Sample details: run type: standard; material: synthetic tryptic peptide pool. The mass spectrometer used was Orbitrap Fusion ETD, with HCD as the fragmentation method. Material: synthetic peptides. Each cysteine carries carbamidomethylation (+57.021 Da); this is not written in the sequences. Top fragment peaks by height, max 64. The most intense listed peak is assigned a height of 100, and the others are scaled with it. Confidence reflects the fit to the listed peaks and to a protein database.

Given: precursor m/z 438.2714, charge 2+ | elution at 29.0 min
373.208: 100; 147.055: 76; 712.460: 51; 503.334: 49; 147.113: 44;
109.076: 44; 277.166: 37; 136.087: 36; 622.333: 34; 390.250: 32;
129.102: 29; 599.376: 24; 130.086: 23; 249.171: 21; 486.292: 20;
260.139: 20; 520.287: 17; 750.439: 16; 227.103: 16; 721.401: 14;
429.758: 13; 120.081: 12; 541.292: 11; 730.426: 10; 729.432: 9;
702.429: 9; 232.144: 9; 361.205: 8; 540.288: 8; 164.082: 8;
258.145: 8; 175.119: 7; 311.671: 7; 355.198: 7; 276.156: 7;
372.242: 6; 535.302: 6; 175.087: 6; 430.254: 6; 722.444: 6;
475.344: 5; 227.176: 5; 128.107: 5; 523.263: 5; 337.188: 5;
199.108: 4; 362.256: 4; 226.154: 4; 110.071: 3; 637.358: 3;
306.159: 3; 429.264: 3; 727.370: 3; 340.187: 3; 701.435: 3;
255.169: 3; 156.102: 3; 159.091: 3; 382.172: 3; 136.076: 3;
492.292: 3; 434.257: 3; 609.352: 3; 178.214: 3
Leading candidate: (+26.02)-HLILPEK - 70% or another sequence or form - 30%
Observed mass: 874.528 Da
Labelled peaks:
110.071  H immonium
129.102  y1-H2O
130.086  y1-NH3
136.087  a1
147.113  y1
164.082  b1
199.108  int(PE-CO)
227.103  int(PE)
227.176  int(LI)
249.171  a2
258.145  y2-H2O
276.156  y2
277.166  b2
340.187  int(LPE)
355.198  y3-H2O
362.256  a3
372.242  b3-H2O
373.208  y3
390.250  b3
429.264  precursor-H2O++
429.758  precursor-NH3++
486.292  y4
503.334  b4
599.376  y5
701.435  a6
712.460  y6
729.432  b6